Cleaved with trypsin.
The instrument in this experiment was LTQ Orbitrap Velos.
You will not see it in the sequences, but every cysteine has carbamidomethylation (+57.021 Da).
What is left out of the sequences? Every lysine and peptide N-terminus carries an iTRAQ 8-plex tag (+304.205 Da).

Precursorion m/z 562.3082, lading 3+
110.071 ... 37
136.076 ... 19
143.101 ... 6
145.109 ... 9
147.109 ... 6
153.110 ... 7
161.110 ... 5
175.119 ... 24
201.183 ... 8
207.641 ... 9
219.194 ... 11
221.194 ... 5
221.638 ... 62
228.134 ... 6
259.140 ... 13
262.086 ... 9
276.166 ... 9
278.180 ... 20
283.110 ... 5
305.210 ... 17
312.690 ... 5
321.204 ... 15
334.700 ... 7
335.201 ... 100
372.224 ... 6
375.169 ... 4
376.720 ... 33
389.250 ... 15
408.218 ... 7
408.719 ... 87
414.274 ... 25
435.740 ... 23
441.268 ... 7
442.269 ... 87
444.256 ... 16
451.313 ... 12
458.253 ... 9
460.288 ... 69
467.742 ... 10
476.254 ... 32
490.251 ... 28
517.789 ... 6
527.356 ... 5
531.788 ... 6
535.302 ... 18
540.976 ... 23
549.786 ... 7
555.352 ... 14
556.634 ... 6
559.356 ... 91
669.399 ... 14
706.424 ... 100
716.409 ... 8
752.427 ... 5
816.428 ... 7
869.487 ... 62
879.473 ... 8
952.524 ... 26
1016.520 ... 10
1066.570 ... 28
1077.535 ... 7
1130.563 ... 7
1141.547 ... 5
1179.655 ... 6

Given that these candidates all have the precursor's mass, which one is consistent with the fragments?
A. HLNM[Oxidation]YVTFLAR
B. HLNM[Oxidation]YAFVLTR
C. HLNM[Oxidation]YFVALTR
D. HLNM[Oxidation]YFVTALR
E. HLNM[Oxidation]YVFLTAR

C, that is, HLNM[Oxidation]YFVALTR. b and y ions matched in the spectrum: 14 for A, 16 for B, 18 for C, 16 for D and 15 for E.

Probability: 99%
Marked peaks: 175.119 y1 +R | 276.166 y2 +T | 389.250 y3 +L | 460.288 y4 +A | 559.356 y5 +V | 706.424 y6 +F | 869.487 y7 +Y | 1016.520 y8 +M[Oxidation] | 1130.563 y9 +N | 442.269 b1 +H | 221.638 b1^2+ | 555.352 b2 +L | 278.180 b2^2+ | 669.399 b3 +N | 335.201 b3^2+ | 816.428 b4 +M[Oxidation] | 408.719 b4^2+ | 490.251 b5^2+ +Y | 259.140 y2-NH3 | 372.224 y3-NH3 | 952.524 y8-CH4SO | 1066.570 y9-CH4SO | 1179.655 y10-CH4SO | 414.274 a1 | 527.356 a2 | 540.976 p-CH4SO^3+ | 556.634 p-NH3^3+ | 228.134 LN internal | 262.086 NM[Oxidation] internal | 375.169 LNM[Oxidation] internal | 110.071 immonium H | 136.076 immonium Y | 305.210 intact tag